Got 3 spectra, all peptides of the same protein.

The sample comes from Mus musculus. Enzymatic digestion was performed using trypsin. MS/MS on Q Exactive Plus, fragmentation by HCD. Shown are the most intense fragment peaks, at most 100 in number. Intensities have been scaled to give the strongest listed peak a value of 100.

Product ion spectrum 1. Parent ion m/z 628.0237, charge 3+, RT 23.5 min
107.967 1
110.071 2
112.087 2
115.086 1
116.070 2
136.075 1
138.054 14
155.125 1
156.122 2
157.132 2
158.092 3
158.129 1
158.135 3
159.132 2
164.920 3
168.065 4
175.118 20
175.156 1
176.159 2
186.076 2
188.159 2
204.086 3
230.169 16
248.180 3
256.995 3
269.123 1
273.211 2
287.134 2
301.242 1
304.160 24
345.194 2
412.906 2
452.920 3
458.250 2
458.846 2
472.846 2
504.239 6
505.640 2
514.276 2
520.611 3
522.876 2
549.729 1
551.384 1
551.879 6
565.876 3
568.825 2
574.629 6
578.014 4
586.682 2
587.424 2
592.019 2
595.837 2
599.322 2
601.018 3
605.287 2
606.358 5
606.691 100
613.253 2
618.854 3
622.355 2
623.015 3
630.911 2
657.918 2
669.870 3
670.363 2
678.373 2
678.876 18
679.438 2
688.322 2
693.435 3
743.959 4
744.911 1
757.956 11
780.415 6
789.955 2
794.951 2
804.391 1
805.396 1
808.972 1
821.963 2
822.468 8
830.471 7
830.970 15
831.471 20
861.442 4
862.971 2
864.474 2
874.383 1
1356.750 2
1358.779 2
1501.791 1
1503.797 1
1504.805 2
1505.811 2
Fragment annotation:
| m/z | ion |
|---|---|
| 175.12 | y1 +R |
| 304.16 | y2 +E |
| 504.24 | y4 +AE |
| 605.29 | y5 +T |
| 587.42 | b1 +(+229.16)-K(+229.16) |
| 472.85 | b2 2+ +K(+229.16) |
| 565.88 | b4 2+ +GE |
| 789.96 | b8 2+ |
| 158.09 | y1-NH3 |
| 287.13 | y2-NH3 |
| 688.32 | y6-CH4SO |
| 874.38 | y8-CH4SO |
| 606.69 | prec-CH4SO 3+ |
| 622.36 | prec-NH3 3+ |
| 112.09 | immonium R-NH3 |
| 230.17 | intact tag |
Potential peptides:
* (+229.16)-K(+229.16)K(+229.16)GEM(+15.99)TAEER (near certain, 99%)

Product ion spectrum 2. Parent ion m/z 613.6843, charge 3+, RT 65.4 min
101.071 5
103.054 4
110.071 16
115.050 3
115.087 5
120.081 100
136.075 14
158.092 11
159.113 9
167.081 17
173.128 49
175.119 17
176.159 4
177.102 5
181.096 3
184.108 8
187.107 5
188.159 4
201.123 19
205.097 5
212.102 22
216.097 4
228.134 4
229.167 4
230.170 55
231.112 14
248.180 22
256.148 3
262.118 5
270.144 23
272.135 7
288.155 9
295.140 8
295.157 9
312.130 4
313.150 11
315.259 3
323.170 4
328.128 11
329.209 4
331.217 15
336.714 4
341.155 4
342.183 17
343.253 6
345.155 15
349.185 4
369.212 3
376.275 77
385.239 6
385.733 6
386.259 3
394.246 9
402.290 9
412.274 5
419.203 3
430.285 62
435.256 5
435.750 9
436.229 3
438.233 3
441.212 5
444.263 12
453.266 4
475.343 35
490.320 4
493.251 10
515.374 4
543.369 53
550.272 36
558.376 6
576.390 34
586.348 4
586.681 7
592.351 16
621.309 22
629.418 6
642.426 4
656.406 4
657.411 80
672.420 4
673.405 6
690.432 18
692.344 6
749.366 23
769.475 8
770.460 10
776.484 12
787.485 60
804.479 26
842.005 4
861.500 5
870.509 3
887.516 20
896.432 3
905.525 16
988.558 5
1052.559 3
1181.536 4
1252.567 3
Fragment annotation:
| m/z | ion |
|---|---|
| 376.28 | y1 +K(+229.16) |
| 475.34 | y2 +V |
| 576.39 | y3 +T |
| 690.43 | y4 +N |
| 787.49 | y5 +P |
| 394.25 | y5 2+ |
| 331.22 | b1 +(+229.16)-T |
| 430.29 | b2 +V |
| 543.37 | b3 +I |
| 657.41 | b4 +N |
| 804.48 | b5 +F |
| 905.53 | b6 +T |
| 1052.56 | b7 +M(+15.99) |
| 558.38 | y3-H2O |
| 672.42 | y4-H2O |
| 673.41 | y4-NH3 |
| 336.71 | y4-H2O 2+ |
| 769.48 | y5-H2O |
| 770.46 | y5-NH3 |
| 385.24 | y5-H2O 2+ |
| 385.73 | y5-NH3 2+ |
| 412.27 | b2-H2O |
| 887.52 | b6-H2O |
| 988.56 | b7-CH4SO |
| 402.29 | a2 |
| 515.37 | a3 |
| 629.42 | a4 |
| 776.48 | a5 |
| 592.35 | prec-CH4SO 3+ |
| 173.13 | internal-TV-CO |
| 184.11 | internal-PN-CO |
| 201.12 | internal-TV |
| 212.10 | internal-PN |
| 216.10 | internal-NT |
| 228.13 | internal-IN |
| 262.12 | internal-NF |
| 295.14 | internal-PNT-H2O |
| 313.15 | internal-PNT |
| 120.08 | immonium F |
| 230.17 | intact tag |
Potential peptides:
* (+229.16)-TVINFTM(+15.99)PNTVK(+229.16) (near certain, 99%)

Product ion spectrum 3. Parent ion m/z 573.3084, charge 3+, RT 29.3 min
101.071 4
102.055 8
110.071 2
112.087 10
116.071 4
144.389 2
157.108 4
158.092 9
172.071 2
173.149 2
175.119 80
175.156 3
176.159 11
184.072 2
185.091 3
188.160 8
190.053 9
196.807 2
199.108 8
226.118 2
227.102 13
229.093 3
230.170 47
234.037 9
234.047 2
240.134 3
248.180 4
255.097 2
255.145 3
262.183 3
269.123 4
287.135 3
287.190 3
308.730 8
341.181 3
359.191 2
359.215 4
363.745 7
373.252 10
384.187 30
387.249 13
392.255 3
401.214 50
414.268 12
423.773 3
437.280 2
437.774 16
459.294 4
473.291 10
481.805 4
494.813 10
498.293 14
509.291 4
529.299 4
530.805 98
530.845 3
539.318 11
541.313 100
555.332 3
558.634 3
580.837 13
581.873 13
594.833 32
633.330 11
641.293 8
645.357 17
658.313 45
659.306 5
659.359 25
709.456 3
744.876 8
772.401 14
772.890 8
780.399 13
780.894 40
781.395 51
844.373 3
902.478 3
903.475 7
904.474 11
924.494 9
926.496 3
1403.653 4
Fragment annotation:
| m/z | ion |
|---|---|
| 175.12 | y1 +R |
| 401.21 | y3 +PE |
| 658.31 | y5 +QE |
| 844.37 | y7 +AD |
| 287.19 | b1 +(+229.16)-G |
| 387.25 | b3 2+ +K(+229.16)E |
| 437.77 | b4 2+ +T |
| 473.29 | b5 2+ +A |
| 530.81 | b6 2+ +D |
| 594.83 | b7 2+ +Q |
| 659.36 | b8 2+ +E |
| 772.40 | b10 2+ +PE |
| 157.11 | y1-H2O |
| 158.09 | y1-NH3 |
| 287.14 | y2-NH3 |
| 384.19 | y3-NH3 |
| 641.29 | y5-NH3 |
| 199.11 | internal-EP-CO |
| 227.10 | internal-EP |
| 101.07 | immonium Q |
| 102.06 | immonium E |
| 112.09 | immonium R-NH3 |
| 230.17 | intact tag |
Potential peptides:
* (+229.16)-GK(+229.16)ETADQEPER (near certain, 99%)

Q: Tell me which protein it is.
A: Probable ATP-dependent RNA helicase DDX27 (Ddx27, Q921N6).

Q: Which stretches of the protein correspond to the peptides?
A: TVINFTMPNTVK (500-511), GKETADQEPER (606-616), KKGEMTAEER (656-665).

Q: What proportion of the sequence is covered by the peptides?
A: 4% of the sequence (33 out of 760 residues).